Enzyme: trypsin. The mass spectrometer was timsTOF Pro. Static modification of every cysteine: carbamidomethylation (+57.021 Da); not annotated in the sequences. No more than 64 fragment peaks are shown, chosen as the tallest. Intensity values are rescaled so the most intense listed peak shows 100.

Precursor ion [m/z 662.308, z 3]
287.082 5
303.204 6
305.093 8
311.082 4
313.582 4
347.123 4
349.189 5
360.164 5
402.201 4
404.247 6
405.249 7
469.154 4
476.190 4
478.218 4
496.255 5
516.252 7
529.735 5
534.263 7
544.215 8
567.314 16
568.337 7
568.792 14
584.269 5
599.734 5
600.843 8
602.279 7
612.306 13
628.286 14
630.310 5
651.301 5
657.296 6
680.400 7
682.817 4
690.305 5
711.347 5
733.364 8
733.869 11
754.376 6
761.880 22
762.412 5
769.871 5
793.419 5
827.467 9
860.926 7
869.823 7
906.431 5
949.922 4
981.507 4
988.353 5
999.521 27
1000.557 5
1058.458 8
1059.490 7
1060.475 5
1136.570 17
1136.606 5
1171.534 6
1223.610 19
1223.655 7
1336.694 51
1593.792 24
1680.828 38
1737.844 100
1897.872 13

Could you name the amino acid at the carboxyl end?
K, that is, lysine.

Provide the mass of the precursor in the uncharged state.
Multiplying (m/z − 1.00728) by 3 gives a neutral mass of 1983.902 Da.

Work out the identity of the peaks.
y3 +GVK	303.204
y4 +T	404.247
y5 +Y	567.314
y6 +I	680.400
y7 +F	827.467
y9 +GD	999.521
y10 +H	1136.570
y10++	568.792
y11 +S	1223.610
y11++	612.306
y12 +I	1336.694
y13++ +E	733.364
y14++ +G	761.880
y15 +A	1593.792
y16 +S	1680.828
y17 +G	1737.844
y18 +C	1897.872
b3 +SCG	305.093
y9-H2O	981.507
y17-NH3++	860.926
b3-H2O	287.082
y13++ 13C	733.869

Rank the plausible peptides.
SCGSAGEISHGDFIYTGVK
How sure: almost certain
Also possible: none

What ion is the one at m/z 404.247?
That's y4 at m/z 404.247, in other words the last 4 residues (TGVK), charge 1+.